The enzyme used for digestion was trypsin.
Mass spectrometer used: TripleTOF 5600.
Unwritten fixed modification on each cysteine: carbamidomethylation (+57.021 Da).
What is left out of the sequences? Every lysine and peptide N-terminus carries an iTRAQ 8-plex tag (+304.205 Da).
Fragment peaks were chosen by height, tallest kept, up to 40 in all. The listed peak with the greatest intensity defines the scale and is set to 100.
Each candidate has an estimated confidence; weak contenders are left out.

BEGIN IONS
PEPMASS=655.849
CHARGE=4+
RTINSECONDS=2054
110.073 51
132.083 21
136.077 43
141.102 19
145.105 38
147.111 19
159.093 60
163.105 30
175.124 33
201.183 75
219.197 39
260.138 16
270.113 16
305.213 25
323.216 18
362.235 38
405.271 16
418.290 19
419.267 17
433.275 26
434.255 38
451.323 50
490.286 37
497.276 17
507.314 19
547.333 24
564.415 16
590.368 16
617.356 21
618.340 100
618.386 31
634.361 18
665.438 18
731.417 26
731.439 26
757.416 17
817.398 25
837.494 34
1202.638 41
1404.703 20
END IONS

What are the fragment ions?
m/z 110.07: immonium H
m/z 159.09: immonium W
m/z 305.21: intact tag
m/z 362.24: b1
m/z 405.27: a2
m/z 433.28: b2
m/z 451.32: y1
m/z 490.29: b3
m/z 618.34: b4
m/z 665.44: y3
m/z 731.44: b5
m/z 837.49: y5
m/z 1202.64: y8
m/z 1404.70: y10

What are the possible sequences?
* GAGQIVTWVSDPMHGN[Deamidated]TIK [98%]

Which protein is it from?
Phospho-2-dehydro-3-deoxyheptonate aldolase (Ahy_A10g050833, A0A445BAL3), residues 408 to 426.